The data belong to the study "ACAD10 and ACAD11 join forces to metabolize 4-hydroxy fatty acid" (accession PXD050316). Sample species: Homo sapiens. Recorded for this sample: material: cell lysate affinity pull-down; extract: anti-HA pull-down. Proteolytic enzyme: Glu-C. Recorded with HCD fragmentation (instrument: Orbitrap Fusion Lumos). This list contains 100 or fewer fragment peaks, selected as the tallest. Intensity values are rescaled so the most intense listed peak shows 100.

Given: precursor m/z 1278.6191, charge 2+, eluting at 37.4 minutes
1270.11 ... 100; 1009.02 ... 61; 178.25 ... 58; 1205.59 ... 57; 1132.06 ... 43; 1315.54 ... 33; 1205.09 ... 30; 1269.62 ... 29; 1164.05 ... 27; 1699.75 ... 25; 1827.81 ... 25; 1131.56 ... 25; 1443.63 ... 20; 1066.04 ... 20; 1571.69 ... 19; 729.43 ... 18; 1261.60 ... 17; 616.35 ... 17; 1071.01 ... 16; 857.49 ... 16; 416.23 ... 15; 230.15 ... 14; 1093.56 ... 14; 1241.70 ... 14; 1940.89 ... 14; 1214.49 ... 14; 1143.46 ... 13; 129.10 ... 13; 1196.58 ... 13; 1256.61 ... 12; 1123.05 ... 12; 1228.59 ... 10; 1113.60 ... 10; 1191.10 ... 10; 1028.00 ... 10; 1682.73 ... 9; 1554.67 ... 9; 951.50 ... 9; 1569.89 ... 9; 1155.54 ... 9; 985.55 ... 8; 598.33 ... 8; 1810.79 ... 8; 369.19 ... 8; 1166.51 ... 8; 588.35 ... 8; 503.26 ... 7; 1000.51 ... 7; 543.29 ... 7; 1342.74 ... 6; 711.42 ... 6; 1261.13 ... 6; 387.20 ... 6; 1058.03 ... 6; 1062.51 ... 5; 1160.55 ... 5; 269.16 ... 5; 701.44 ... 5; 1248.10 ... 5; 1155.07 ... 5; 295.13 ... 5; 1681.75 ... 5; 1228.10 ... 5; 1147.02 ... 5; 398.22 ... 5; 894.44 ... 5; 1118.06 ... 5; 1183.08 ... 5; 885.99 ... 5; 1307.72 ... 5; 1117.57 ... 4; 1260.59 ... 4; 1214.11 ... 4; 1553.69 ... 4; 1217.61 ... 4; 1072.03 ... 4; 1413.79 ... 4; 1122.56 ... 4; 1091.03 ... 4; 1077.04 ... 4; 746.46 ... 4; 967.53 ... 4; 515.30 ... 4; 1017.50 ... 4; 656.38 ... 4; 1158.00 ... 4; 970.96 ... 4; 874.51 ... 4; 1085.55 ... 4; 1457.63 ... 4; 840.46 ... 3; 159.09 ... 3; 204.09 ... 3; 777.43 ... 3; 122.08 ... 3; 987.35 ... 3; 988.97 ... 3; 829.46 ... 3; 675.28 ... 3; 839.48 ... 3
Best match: TKWSLLQQQKTARSNMDNMFE (firm, 99%)
Modified residues: none
Mass error: -1.0 ppm
Share of listed intensity explained: 75%
Cleavages seen: 19 of 20
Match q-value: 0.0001
Residues the ladder does not order: S14-N15
Assignments: 1270.11: precursor-NH3++, 1009.02: b17++, 1205.59: b20++ isotope, 1132.06: b19++ isotope, 1315.54: y11, 1205.09: b20++, 1269.62: precursor-H2O++, 1164.05: y19++, 1699.75: y14, 1827.81: y15, 1131.56: b19++, 1443.63: y12, 1066.04: b18++, 1571.69: y13, 729.43: b6, 616.35: b5, 1071.01: y18++, 857.49: b7, 416.23: b3, 230.15: b2, 1241.70: b10, 1940.89: y16, 1214.49: y10, 1143.46: y9, 1196.58: b20-NH3++, 1123.05: b19-NH3++, 1113.60: b9, 1682.73: y14-NH3, 1554.67: y13-NH3, 951.50: b16++, 1569.89: b13, 1155.54: y19-NH3++, 985.55: b8, 598.33: b5-H2O, 1810.79: y15-NH3, 369.19: internal WSL-H2O, 588.35: a5, 503.26: b4, 1000.51: b17-NH3++, 1342.74: b11, 711.42: b6-H2O, 387.20: internal WSL, 701.44: a6, 295.13: y2, 1681.75: y14-H2O, 1228.10: y20++, 398.22: b3-H2O, 885.99: b15++, 1553.69: y13-H2O, 1413.79: b12, 1122.56: b19-H2O++, 967.53: b8-H2O, 515.30: internal KWSL, 970.96: y16++, 840.46: b7-NH3, 159.09: immonium W, 987.35: y8, 839.48: b7-H2O